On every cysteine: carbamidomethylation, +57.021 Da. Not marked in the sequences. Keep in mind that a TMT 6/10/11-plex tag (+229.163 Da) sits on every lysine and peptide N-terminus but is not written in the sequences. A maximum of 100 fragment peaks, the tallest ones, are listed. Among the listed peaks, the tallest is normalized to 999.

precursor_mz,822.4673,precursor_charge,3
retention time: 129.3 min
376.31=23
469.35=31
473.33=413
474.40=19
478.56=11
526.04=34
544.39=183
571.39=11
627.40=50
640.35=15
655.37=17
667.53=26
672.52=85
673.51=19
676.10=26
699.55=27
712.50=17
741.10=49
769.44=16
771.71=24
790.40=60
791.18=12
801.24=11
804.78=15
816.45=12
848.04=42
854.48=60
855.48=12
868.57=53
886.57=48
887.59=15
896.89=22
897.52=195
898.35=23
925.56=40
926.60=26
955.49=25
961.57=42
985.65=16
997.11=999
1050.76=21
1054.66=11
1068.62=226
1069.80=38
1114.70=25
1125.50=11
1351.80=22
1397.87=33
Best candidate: VPDVEVSLPSVEVDVQAPK
Confidence: confident, 99%
Runners-up: none
Formula: C105[13C]8H187N23[15N]2O35
Theoretical neutral mass: 2464.3831 Da
Source protein: Protein AHNAK2 (AHNAK2, Q8IVF2)
Residues: 3594-3612
Species: Homo sapiens
Identified fragments:
376.31  y1
473.33  y2
474.40  y2 isotope
544.39  y3
667.53  b11-H2O++
672.52  y4
673.51  y4 isotope
699.55  y11++
741.10  b12++
769.44  b5
848.04  b14++
886.57  y6
887.59  y6 isotope
897.52  b15++
955.49  b7
961.57  b16++
985.65  y7
997.11  b17++
1068.62  b8
1069.80  b8 isotope
1114.70  y8
1351.80  b11
1397.87  y11

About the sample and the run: Biological source: Homo sapiens. Enzyme: trypsin. MS instrument: Orbitrap Fusion Lumos | fragmentation: CID. The fragment scans are low resolution (about ±0.5 m/z).